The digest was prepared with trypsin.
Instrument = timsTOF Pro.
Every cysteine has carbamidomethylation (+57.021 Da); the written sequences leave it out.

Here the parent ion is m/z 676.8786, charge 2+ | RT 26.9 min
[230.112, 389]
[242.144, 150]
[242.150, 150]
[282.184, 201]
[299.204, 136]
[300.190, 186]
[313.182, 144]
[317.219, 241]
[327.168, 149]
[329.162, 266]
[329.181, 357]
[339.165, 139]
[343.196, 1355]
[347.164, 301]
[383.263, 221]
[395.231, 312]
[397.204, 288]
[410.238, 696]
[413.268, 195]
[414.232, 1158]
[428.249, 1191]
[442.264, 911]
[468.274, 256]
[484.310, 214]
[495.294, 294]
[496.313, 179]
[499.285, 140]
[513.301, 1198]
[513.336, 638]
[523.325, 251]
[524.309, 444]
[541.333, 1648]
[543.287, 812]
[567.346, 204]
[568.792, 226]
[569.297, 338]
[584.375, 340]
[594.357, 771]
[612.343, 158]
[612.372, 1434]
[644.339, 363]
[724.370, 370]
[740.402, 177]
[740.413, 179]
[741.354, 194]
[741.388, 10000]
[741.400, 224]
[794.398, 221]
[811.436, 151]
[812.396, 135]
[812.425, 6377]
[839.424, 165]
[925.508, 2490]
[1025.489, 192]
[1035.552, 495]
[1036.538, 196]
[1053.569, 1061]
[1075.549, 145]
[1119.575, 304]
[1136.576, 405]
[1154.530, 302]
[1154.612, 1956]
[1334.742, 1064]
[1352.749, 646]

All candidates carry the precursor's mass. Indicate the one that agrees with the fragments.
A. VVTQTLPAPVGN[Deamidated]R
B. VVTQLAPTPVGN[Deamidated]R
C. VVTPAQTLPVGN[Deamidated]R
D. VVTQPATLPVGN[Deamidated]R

B, that is, VVTQLAPTPVGN[Deamidated]R.

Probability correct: 0.95
Assignments:
y7 741.388
y8 812.425
y9 925.508
y11 1154.612
b5 541.333
b6 612.372
internal TQL 343.196
b4 428.249
internal TQLA 414.232
y10 1053.569
internal VTQL 442.264
y5 543.287
b6-H2O 594.357
b4-H2O 410.238
precursor 1352.749
a5 513.336
y10-H2O 1035.552
b5-NH3 524.309
internal TQ 230.112
y6 644.339
internal VTQ 329.181
a6 584.375
y11-NH3++ 569.297
internal PTPV 395.231
y3 347.164
b5-H2O 523.325
b3-H2O 282.184
y10-NH3 1036.538
b3 300.190
internal QL 242.150